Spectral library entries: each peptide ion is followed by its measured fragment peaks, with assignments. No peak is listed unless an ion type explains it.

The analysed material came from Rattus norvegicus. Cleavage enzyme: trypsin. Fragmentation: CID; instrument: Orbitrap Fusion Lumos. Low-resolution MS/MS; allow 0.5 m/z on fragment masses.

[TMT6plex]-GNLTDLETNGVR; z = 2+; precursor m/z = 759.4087
```text
401.2/0.08 "b2"
486.2/0.08 "a3"
514.2/0.06 "b3"
546.3/0.24 "y5"
615.3/0.07 "b4"
712.3/0.08 "b5-H2O"
730.4/1.00 "b5"
731.3/0.08 "b5 13C"
750.9/0.45 "p-H2O²⁺"
788.4/0.76 "y7"
843.4/0.13 "b6"
903.4/0.09 "y8"
972.5/0.34 "b7"
1004.5/0.21 "y9"
1117.6/0.06 "y10"
1244.7/0.09 "b10"
1315.8/0.06 "a11"
1343.8/0.10 "b11"
```
Posterior probability: 0.99